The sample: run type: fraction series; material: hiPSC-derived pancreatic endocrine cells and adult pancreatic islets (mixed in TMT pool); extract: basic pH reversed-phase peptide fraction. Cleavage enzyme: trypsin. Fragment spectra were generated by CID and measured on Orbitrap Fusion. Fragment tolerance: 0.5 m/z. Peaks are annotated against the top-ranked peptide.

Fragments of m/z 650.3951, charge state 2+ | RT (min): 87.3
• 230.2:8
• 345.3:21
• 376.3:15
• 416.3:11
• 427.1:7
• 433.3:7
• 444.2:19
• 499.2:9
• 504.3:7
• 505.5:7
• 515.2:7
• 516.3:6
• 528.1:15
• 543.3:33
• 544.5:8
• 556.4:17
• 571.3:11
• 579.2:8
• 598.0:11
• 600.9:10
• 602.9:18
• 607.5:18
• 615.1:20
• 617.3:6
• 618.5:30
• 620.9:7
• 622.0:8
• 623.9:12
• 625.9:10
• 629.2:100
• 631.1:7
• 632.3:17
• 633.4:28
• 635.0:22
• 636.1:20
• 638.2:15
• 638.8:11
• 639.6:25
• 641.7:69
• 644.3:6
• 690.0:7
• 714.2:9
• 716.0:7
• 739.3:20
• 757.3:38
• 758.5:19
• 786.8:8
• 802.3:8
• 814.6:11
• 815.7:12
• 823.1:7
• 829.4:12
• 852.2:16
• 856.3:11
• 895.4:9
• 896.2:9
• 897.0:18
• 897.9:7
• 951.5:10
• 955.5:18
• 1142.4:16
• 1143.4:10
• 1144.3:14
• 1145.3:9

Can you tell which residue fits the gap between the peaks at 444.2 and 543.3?
They sit 99.1 apart, and that matches valine (V) (residue mass 99.1).

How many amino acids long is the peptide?
It contains 10 residues.

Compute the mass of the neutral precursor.
1298.776 Da, obtained as 2 × (m/z − 1.00728).

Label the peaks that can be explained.
y7+ at 757.3; y8+ +V at 856.3; y9+ +V at 955.5; b1+ +[TMT6plex]-D at 345.3; b2+ +V at 444.2; b3+ +V at 543.3; b5+ +PV at 739.3; b6+ +L at 852.2; b7+ +V at 951.5; b2-NH3+ at 427.1; a2+ at 416.3; a3+ at 515.2; precursor-H2O++ at 641.7; b3+ 13C at 544.5; y7+ 13C at 758.5

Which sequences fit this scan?
[TMT6plex]-DVVPVLVSSR [confident]